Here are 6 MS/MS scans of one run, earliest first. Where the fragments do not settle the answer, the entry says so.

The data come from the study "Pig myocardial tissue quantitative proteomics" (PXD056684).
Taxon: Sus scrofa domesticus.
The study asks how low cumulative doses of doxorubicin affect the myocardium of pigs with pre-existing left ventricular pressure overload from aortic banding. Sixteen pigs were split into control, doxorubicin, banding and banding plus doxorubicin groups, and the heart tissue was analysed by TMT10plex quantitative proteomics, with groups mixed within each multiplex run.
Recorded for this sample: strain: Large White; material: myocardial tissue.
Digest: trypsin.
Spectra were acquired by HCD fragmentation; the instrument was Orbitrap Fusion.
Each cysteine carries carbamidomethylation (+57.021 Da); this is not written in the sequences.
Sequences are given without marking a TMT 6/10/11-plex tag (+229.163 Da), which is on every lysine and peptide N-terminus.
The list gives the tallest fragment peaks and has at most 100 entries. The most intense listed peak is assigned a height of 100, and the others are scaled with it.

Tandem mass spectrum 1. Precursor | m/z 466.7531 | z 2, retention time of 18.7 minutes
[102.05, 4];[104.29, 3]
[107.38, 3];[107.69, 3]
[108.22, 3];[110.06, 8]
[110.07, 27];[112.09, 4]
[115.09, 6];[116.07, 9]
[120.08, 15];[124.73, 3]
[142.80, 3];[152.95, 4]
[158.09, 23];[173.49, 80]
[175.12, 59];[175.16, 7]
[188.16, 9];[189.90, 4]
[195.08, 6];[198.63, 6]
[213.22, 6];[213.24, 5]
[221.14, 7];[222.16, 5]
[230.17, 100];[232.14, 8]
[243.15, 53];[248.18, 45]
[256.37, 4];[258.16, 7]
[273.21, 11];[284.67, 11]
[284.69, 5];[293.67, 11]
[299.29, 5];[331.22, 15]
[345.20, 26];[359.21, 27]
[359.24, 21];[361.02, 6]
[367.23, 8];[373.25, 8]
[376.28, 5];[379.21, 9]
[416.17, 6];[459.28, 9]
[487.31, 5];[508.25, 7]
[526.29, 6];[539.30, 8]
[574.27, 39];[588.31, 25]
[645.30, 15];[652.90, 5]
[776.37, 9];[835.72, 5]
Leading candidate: no confident match

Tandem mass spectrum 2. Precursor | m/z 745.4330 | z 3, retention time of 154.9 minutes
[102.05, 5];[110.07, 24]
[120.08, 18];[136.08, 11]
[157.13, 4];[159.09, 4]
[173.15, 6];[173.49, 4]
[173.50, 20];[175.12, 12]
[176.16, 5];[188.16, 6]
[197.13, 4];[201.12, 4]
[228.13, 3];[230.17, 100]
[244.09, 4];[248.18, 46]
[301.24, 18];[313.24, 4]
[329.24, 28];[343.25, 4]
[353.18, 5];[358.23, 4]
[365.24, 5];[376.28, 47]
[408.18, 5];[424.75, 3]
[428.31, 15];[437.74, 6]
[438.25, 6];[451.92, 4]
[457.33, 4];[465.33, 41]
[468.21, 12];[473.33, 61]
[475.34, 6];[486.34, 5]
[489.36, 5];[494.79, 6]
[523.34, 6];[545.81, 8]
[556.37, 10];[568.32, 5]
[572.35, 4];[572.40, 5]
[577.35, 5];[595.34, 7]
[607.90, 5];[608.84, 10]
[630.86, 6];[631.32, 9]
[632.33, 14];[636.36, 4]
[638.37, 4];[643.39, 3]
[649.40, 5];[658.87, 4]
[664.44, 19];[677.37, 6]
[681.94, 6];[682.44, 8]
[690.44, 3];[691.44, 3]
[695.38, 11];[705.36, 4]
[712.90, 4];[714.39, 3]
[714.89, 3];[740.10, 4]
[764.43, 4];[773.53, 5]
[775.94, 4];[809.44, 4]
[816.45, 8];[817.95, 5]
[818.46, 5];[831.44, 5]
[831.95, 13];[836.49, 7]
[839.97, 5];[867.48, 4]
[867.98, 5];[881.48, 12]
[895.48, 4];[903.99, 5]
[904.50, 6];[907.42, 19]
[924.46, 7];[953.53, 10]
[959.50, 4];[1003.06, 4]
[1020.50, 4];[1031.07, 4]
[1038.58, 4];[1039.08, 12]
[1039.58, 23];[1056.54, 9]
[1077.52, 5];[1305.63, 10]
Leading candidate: unknown

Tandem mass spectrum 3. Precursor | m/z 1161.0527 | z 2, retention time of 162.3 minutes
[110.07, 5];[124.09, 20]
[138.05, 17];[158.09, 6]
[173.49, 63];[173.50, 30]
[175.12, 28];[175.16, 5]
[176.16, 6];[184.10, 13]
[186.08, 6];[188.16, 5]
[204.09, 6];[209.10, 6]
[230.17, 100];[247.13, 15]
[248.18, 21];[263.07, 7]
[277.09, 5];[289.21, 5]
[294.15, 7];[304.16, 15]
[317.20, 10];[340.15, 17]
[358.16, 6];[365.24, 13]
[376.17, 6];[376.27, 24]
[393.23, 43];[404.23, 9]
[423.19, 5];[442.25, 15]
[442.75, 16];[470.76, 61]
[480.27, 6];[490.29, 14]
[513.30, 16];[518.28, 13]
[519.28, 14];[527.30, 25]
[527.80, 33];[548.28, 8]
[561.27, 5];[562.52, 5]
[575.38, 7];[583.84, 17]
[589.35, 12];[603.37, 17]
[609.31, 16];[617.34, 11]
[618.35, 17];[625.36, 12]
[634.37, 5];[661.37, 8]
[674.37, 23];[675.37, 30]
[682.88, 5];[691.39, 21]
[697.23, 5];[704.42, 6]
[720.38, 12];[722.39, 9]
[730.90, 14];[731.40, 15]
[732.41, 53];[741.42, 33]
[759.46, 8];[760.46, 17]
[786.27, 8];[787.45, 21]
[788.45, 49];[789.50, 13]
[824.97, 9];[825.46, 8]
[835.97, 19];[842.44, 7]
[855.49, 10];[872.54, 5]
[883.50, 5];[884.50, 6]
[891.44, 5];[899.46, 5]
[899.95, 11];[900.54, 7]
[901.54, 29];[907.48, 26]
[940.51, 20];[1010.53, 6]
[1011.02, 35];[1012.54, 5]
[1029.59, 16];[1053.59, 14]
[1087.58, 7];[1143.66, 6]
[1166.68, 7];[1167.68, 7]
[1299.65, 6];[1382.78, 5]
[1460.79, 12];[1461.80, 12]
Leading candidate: unassigned

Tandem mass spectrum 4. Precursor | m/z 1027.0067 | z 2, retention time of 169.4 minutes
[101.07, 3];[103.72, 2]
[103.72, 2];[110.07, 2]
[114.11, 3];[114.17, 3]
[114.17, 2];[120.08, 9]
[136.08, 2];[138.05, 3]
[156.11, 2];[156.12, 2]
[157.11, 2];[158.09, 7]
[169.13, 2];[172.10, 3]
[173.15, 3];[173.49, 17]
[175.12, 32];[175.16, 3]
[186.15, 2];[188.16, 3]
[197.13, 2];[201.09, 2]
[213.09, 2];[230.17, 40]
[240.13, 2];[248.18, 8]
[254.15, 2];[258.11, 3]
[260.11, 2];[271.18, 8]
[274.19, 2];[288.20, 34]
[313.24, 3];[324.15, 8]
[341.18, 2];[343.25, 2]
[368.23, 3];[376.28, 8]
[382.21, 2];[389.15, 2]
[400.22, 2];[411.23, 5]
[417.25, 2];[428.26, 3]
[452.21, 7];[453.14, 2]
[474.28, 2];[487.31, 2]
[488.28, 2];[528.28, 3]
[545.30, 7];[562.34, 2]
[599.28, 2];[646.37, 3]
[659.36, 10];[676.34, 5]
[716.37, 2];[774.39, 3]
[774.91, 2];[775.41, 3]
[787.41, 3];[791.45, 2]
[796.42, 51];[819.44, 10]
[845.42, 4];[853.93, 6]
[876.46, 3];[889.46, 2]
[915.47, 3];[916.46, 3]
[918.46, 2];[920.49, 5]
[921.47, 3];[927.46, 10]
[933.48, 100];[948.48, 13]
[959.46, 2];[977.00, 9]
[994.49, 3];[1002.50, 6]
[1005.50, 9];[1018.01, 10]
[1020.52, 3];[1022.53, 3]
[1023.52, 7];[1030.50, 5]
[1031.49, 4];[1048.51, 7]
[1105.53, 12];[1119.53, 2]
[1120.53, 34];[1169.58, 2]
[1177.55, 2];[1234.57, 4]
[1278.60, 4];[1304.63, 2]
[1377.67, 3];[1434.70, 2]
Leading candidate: not identified

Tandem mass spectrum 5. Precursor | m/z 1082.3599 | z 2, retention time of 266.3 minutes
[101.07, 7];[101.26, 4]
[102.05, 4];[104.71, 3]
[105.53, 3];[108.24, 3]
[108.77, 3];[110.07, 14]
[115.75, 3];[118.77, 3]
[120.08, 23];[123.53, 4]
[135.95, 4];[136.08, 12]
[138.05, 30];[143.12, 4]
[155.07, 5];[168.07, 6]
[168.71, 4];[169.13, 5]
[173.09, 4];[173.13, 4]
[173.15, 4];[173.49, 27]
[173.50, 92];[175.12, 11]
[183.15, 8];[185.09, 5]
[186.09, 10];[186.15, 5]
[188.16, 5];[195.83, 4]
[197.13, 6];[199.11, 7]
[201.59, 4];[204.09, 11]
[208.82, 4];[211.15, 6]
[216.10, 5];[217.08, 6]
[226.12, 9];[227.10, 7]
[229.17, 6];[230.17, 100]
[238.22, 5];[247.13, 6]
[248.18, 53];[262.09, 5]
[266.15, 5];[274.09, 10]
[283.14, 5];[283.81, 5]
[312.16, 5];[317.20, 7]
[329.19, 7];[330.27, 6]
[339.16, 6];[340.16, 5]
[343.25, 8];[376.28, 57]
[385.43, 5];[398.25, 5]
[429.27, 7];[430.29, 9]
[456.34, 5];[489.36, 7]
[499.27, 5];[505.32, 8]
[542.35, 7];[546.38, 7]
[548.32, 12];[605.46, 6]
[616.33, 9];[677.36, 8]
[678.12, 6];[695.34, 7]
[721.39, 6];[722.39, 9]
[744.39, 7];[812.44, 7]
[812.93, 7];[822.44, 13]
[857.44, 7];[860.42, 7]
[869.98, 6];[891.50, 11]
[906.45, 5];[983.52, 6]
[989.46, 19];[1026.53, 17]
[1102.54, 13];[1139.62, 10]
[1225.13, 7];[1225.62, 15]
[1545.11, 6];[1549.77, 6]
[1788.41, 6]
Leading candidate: unidentified

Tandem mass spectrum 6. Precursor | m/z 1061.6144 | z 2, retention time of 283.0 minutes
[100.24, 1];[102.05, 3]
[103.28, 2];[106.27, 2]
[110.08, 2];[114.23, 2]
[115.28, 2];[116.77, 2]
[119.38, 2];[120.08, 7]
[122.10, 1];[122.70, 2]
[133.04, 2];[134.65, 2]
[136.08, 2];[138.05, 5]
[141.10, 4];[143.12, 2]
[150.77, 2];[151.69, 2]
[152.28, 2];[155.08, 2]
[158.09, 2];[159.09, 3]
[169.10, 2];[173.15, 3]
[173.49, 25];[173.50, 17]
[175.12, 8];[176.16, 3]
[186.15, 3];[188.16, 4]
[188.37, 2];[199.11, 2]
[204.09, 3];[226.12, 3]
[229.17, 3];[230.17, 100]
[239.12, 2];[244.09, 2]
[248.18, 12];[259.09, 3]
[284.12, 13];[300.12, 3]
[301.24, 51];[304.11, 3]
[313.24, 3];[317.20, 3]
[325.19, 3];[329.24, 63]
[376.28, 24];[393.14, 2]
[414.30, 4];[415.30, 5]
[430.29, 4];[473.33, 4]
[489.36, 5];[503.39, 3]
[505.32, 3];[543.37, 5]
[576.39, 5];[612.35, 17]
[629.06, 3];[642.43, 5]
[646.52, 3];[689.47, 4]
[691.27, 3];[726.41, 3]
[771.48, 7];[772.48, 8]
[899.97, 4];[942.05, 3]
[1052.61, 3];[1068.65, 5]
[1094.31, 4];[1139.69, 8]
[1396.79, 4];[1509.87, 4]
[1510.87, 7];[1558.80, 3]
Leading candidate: no confident match